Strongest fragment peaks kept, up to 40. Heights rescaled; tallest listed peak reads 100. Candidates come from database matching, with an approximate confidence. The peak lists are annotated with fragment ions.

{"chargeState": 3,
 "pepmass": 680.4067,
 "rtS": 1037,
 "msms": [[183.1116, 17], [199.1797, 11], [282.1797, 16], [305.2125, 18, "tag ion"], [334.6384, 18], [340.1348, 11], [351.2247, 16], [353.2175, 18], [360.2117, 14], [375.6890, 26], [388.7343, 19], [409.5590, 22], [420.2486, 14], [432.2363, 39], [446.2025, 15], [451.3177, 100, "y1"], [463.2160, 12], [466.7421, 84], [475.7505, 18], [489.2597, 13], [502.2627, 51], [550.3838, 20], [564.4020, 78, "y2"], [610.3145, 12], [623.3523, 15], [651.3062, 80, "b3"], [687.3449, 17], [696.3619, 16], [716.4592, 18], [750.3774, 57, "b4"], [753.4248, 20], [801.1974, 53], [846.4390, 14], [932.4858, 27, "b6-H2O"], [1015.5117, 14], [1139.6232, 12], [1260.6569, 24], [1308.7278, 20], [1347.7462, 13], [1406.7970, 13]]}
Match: (tmtpro)-DC(cam)AVLSAIIDLIK(tmtpro)
How sure: 0.90
Modifications: a TMTpro tag on the N-terminus, carbamidomethylation on C2 and a TMTpro tag on K13
Molecular formula: C79[13C]14H161N17[15N]4O26S
Theoretical neutral mass: 2038.1993 Da
Precursor error: -0.5 ppm
Intensity explained: 34%
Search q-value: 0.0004
Precursor neutral mass: 2038.198 Da

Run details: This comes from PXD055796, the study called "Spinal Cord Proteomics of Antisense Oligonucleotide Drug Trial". The sample was obtained from Homo sapiens. Conditions of this sample: run type: fraction series; material: spinal cord tissue; extract: high-pH reversed-phase peptide fraction; fraction: 28. Cleaved with trypsin. Data were collected with HCD fragmentation on Orbitrap Astral.